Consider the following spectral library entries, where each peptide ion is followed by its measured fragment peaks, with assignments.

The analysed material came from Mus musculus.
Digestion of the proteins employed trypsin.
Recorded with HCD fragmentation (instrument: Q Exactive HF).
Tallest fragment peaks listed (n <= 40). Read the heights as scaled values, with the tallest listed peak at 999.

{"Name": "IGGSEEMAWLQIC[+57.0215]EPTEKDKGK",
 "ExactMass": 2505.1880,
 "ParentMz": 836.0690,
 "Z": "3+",
 "peakList": [[185.164,161],[186.127,100],[241.133,247],[258.159,840],[286.154,874],[332.228,113,"y3"],[385.222,392],[406.204,105],[592.269,146],[756.334,81],[866.442,146,"y14++"],[870.370,134],[901.956,173,"y15++"],[902.487,424,"y8"],[935.494,111],[961.407,111,"b9"],[967.482,111,"y16++"],[998.419,115],[999.417,201],[1031.538,107,"y9"],[1031.999,99,"y17++"],[1032.508,185,"y17++ 13C"],[1114.447,150],[1115.441,155],[1170.464,299],[1171.468,894],[1172.468,999],[1174.515,84],[1191.568,297,"y10"],[1197.063,260,"y21++"],[1283.556,142],[1284.552,596],[1285.552,800],[1304.650,207,"y11"],[1383.619,457],[1384.623,872],[1415.688,88,"y12-NH3"],[1432.714,129,"y12"],[1545.797,116,"y13"],[1563.824,139]]}
Estimated confidence: almost certain, 99%

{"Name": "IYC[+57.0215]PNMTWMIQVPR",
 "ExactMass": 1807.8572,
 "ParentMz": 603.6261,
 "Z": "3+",
 "peakList": [[129.102,268],[130.065,182],[132.081,119],[133.043,125,"Imm-C(cam)"],[136.076,337,"Imm-Y"],[159.091,796,"Imm-W"],[175.119,229,"y1"],[183.149,135],[187.087,105],[203.103,312],[211.144,196],[212.103,233,"int. PN"],[217.137,142],[231.097,270],[249.160,293,"a2"],[255.145,230,"y2-NH3"],[272.171,370,"y2"],[277.155,108,"b2"],[310.212,140],[325.187,128,"int. QVP"],[343.144,172,"int. PNM"],[371.240,384,"y3"],[372.133,116,"int. C[+57.0215]PN"],[426.181,145],[437.183,238,"b3"],[481.287,126,"y4-H2O"],[482.285,134],[499.298,942,"y4"],[579.829,103],[612.382,999,"y5"],[733.929,125],[734.436,128],[743.423,866,"y6"],[816.459,104],[929.503,659,"y7"],[931.486,383],[1030.551,185,"y8"],[1044.566,222],[1157.654,275],[1256.712,113]]}
Estimated confidence: almost certain, 99%

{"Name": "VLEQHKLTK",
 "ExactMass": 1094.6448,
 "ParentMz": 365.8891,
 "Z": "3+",
 "peakList": [[84.081,500,"Imm-K-NH3"],[85.503,101],[86.097,999,"Imm-L/I"],[87.925,105],[101.072,151,"Imm-Q"],[110.072,300,"Imm-H"],[129.102,783,"y1-H2O"],[130.087,183,"y1-NH3"],[136.077,131],[147.113,440,"y1"],[184.415,104],[185.165,787,"a2"],[212.977,204],[213.159,149,"b2"],[215.139,339,"int. LT"],[240.098,162],[243.134,227,"int. LE"],[248.161,278,"y2"],[266.163,159,"int. HK"],[303.967,121],[361.245,185,"y3"],[368.727,210,"y6-H2O++"],[369.223,182,"y6-NH3++"],[424.243,137],[424.740,200],[433.247,731,"y7-H2O++"],[442.250,204,"y7++"],[442.758,131],[489.342,156,"y4"],[489.793,140,"y8-H2O++"],[498.798,629,"y8++"],[602.160,107],[608.380,104,"y5-H2O"],[618.341,99],[626.401,325,"y5"],[636.337,120],[715.819,103],[737.433,128,"y6-NH3"],[754.452,185,"y6"],[916.779,116]]}
Estimated confidence: almost certain, 99%